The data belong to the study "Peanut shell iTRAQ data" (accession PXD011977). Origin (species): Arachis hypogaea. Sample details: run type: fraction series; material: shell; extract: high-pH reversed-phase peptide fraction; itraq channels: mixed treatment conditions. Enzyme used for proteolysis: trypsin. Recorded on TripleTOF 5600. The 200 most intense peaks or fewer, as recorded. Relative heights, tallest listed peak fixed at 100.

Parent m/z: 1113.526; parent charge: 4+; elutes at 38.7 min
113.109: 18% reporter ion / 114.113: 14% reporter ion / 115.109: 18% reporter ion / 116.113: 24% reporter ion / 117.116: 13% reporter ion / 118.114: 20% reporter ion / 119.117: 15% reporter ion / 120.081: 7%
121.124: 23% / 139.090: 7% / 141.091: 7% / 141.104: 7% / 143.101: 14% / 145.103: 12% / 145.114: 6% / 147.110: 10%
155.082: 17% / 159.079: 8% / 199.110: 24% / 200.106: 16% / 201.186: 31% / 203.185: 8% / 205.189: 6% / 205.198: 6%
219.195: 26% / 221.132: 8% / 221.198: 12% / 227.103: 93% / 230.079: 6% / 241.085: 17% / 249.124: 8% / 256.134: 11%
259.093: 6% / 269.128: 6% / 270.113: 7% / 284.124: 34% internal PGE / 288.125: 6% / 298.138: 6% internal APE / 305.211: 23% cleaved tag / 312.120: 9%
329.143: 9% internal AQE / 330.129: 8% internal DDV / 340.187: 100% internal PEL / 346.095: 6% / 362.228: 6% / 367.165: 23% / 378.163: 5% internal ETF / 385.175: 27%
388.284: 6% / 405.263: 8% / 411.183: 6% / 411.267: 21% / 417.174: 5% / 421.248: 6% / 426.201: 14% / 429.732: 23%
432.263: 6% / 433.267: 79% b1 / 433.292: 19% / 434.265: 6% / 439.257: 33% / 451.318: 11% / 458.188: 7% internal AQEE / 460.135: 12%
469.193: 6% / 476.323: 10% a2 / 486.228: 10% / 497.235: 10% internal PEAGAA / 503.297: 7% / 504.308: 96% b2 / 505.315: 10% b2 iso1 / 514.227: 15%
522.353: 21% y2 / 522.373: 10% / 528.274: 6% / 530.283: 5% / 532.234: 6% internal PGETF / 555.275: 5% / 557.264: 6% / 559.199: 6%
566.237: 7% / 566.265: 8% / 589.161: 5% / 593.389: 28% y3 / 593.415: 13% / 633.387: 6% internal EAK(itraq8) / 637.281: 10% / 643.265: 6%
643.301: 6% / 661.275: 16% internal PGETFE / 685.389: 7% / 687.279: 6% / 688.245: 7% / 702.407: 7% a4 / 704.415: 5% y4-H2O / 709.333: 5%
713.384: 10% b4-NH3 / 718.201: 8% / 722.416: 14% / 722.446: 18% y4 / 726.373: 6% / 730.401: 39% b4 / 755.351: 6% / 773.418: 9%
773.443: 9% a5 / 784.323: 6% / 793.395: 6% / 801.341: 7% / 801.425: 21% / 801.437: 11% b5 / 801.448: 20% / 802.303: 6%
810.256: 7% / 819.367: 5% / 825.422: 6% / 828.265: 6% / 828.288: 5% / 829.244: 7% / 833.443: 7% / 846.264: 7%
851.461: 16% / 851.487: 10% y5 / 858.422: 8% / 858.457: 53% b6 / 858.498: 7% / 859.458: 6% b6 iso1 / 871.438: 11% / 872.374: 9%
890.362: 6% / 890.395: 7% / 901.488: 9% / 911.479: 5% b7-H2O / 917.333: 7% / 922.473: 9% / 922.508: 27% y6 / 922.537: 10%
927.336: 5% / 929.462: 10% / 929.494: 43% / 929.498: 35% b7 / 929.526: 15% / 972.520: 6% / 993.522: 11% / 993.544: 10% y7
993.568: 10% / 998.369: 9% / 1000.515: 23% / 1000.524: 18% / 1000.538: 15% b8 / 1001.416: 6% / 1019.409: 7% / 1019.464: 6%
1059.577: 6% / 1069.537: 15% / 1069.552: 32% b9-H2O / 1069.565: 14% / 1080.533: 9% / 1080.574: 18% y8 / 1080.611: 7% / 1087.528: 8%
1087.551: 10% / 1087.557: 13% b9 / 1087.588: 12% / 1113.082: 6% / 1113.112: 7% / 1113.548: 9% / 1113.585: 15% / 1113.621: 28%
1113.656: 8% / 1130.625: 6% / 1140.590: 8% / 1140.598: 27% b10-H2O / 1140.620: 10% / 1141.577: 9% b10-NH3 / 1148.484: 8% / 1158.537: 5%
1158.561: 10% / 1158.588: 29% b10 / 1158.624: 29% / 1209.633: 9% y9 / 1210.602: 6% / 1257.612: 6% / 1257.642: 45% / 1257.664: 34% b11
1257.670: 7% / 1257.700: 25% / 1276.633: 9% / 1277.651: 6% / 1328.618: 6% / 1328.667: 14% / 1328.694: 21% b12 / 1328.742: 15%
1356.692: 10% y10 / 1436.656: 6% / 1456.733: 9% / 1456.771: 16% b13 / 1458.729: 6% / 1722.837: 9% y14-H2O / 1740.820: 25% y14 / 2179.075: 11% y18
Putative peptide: (itraq8)-QAPEAGAASAVAQEENDDDVPELVPGETFESAAEEAK(itraq8)A (99%)
Modified residues: an iTRAQ 8-plex tag on the N-terminus and an iTRAQ 8-plex tag on K37
Calculated monoisotopic mass: 4450.1397 Da
Intensity explained: 41%
Backbone bonds with an ion: 23 of 37
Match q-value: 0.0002
Measured neutral mass: 4450.075 Da